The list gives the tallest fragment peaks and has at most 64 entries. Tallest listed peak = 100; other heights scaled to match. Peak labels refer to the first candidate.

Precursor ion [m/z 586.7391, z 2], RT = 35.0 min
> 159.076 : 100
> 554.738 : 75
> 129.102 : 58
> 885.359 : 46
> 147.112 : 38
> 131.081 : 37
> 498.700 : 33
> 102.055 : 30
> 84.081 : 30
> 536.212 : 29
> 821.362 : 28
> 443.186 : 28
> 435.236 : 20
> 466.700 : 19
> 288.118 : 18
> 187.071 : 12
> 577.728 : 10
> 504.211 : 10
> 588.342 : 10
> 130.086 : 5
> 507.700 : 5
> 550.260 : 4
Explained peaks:
- y1+ +K, 147.11
- y3+ +C[+57.0215]K, 435.24
- y4+ +D, 550.26
- y7+ +GM[+15.9949]M, 885.36
- y7++, 443.19
- y8++ +E, 507.70
- y9++ +G, 536.21
- b2+ +TG, 159.08
- b3+ +E, 288.12
- y1-H2O+, 129.10
- y1-NH3+, 130.09
- y7-CH4SO+, 821.36
- y8-H2O++, 498.70
- a2+, 131.08
- precursor-CH4SO++, 554.74
- precursor-H2O++, 577.73
- internal GE, 187.07
- imm K-NH3, 84.08
- imm E, 102.06
Best match: TGEGM[+15.9949]MDC[+57.0215]KK (tentative, 50%); else TGEGMM[+15.9949]DC[+57.0215]KK (tentative, 45%)
Source protein: Elongation factor Ts (tsf, Q88MH9)
Observed mass: 1171.464 Da

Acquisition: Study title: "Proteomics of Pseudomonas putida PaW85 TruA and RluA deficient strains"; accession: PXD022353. Sample origin: Pseudomonas putida KT2440. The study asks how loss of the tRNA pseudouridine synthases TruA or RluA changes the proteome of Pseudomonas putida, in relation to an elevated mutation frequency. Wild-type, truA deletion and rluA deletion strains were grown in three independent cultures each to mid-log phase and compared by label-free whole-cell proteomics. Sample details: strain: PaW85 (KT2440 isogenic); material: whole cells; genotype: wild type; medium: M9 glucose + casamino acids; time: mid-log phase. The proteins underwent trypsin digestion. For these measurements the instrument was LTQ Orbitrap XL.